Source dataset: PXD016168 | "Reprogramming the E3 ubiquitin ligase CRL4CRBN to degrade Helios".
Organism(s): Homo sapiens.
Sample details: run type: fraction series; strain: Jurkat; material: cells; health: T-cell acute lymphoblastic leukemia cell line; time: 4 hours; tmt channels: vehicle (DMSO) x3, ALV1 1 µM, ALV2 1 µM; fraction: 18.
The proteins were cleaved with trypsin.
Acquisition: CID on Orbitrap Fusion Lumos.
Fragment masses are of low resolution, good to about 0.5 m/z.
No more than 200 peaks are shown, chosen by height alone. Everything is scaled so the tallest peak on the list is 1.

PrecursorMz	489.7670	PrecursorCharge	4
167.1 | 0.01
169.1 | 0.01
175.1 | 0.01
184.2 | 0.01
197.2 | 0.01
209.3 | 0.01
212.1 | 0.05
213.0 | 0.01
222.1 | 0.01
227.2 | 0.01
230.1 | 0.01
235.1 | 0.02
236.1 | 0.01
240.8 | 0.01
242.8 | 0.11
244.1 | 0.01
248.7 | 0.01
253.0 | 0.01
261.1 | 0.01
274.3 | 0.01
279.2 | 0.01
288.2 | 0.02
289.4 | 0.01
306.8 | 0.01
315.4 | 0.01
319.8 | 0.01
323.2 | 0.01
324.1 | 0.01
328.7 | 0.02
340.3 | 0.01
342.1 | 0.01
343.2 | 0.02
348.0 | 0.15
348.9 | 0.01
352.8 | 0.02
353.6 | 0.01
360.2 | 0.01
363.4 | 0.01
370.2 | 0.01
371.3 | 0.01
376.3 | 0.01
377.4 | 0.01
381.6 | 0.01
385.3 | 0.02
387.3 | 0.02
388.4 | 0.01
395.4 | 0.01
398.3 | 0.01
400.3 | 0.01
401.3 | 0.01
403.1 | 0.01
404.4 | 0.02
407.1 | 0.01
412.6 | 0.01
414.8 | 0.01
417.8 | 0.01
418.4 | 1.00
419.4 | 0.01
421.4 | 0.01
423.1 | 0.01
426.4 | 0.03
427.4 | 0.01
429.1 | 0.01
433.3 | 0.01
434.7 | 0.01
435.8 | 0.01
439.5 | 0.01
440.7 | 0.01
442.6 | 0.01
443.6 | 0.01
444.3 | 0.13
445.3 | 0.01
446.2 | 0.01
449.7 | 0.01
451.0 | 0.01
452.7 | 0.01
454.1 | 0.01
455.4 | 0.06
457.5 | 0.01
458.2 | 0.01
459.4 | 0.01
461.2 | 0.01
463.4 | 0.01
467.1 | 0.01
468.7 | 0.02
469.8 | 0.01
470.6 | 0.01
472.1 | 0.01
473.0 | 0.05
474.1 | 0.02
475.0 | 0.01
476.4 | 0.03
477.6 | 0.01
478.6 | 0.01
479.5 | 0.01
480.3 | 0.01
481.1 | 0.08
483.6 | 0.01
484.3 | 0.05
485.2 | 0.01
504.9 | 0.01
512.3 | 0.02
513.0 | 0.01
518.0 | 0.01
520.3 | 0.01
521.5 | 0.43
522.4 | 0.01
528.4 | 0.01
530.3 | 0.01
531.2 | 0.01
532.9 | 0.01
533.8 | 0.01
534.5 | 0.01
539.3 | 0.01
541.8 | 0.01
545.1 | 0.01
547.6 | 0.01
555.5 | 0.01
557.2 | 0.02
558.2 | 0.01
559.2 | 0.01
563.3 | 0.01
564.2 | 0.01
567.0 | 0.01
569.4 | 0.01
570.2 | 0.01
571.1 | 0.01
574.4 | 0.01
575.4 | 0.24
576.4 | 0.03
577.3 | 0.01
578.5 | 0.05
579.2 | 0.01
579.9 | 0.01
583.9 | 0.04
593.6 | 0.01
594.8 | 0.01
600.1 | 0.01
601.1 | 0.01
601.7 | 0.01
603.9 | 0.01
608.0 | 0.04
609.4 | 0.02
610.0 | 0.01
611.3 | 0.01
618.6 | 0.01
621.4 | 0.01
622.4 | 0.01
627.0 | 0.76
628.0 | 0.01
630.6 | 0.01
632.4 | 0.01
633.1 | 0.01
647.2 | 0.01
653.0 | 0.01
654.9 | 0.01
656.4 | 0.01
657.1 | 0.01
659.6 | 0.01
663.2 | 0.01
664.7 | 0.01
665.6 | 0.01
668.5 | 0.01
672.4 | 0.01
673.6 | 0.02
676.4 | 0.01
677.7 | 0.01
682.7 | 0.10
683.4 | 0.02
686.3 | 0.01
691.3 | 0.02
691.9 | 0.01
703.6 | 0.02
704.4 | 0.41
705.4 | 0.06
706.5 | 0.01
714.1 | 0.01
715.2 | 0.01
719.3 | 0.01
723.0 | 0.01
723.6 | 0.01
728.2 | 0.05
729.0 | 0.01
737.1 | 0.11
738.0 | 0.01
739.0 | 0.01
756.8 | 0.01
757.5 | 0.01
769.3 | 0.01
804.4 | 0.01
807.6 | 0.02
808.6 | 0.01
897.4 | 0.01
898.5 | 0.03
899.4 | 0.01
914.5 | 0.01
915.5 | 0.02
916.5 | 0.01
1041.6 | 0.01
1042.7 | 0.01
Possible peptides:
  (tmt)-ITMEPNPHWHPVLR (confident, 99%)
PTMs: a TMT 6/10/11-plex tag on the N-terminus | Precursor mass error: -0.7 ppm | Share of listed intensity explained: 72% | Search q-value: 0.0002 | Protein match: Alpha-ketoglutarate-dependent dioxygenase alkB homolog 3 (ALKBH3, Q96Q83) | Residues: 146-159 | Residues the ladder does not order: I1-T2, M3-E4, W9-H10, P11-V12, L13-R14
What each peak is:
ion	m/z
y10+++	418.4
y10++	627.0
y8++	521.5
b4	704.4
b3 or b8++	575.4
y8+++	348.0
b2	444.3
y4++	242.8
b10++	737.1
y11-H2O++	682.7
b4 13C	705.4
y7++	473.0
y4	484.3
y9++	578.5
b6-NH3	898.5
b2-H2O	426.4
y6++	404.4
y2	288.2
b2 13C	445.3
b6-NH3 13C	899.4
b2-H2O 13C	427.4
y4 13C	485.2